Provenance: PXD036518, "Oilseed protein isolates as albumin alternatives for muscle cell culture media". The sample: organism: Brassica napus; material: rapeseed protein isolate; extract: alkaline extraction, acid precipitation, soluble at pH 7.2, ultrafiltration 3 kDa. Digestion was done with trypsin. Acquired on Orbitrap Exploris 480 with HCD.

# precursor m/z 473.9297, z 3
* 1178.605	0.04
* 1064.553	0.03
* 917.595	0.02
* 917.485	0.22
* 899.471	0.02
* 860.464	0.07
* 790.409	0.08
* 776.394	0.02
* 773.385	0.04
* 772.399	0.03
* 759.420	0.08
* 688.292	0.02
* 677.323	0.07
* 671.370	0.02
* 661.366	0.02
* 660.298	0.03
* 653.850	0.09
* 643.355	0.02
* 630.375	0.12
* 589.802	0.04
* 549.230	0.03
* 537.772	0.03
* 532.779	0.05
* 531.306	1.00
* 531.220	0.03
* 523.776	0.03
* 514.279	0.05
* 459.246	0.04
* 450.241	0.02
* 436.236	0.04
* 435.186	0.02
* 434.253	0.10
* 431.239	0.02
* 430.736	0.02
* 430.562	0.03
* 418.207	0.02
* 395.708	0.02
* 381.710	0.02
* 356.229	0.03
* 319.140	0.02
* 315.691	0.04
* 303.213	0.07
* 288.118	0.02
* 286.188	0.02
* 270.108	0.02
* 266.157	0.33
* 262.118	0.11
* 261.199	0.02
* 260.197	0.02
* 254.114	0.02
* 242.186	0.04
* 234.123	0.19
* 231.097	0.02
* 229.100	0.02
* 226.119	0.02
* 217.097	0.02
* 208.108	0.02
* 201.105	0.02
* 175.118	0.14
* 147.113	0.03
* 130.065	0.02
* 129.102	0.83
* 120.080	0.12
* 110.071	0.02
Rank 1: IKNFGTEVPMKR
Estimated confidence: 0.99
Molecular formula: C63H106N18O17S
Precursor mass error: -2.2 ppm
Bonds covered: 11 of 11
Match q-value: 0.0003
Order not fixed by the main ion series: none
Labelled peaks:
* 1178.605	0.04 "y10"
* 1064.553	0.03 "y9"
* 917.595	0.02 "none"
* 917.485	0.22 "y8"
* 899.471	0.02 "y8-H2O"
* 860.464	0.07 "y7"
* 790.409	0.08 "b7"
* 776.394	0.02 "none"
* 773.385	0.04 "b7-NH3"
* 772.399	0.03 "b7-H2O"
* 759.420	0.08 "y6"
* 688.292	0.02 "none"
* 677.323	0.07 "none"
* 671.370	0.02 "none"
* 661.366	0.02 "b6"
* 660.298	0.03 "none"
* 653.850	0.09 "y11^2"
* 643.355	0.02 "b6-H2O"
* 630.375	0.12 "y5"
* 589.802	0.04 "y10^2"
* 549.230	0.03 "none"
* 537.772	0.03 "none"
* 532.779	0.05 "y9^2"
* 531.306	1.00 "y4"
* 531.220	0.03 "none"
* 523.776	0.03 "y9-H2O^2"
* 514.279	0.05 "y4-NH3"
* 459.246	0.04 "y8^2"
* 450.241	0.02 "y8-H2O^2"
* 436.236	0.04 "b8-H2O^2"
* 435.186	0.02 "int(FGTE)"
* 434.253	0.10 "y3"
* 431.239	0.02 "none"
* 430.736	0.02 "y7^2"
* 430.562	0.03 "none"
* 418.207	0.02 "none"
* 395.708	0.02 "b7^2"
* 381.710	0.02 "none"
* 356.229	0.03 "b3"
* 319.140	0.02 "int(NFG)"
* 315.691	0.04 "y5^2"
* 303.213	0.07 "y2"
* 288.118	0.02 "int(GTE)"
* 286.188	0.02 "y2-NH3"
* 270.108	0.02 "int(GTE-H2O)"
* 266.157	0.33 "y4^2"
* 262.118	0.11 "int(NF)"
* 261.199	0.02 "none"
* 260.197	0.02 "none"
* 254.114	0.02 "none"
* 242.186	0.04 "b2"
* 234.123	0.19 "int(NF-CO)"
* 231.097	0.02 "int(TE)"
* 229.100	0.02 "int(PM)"
* 226.119	0.02 "none"
* 217.097	0.02 "none"
* 208.108	0.02 "none"
* 201.105	0.02 "int(PM-CO)"
* 175.118	0.14 "y1"
* 147.113	0.03 "none"
* 130.065	0.02 "none"
* 129.102	0.83 "none"
* 120.080	0.12 "imm. F"
* 110.071	0.02 "none"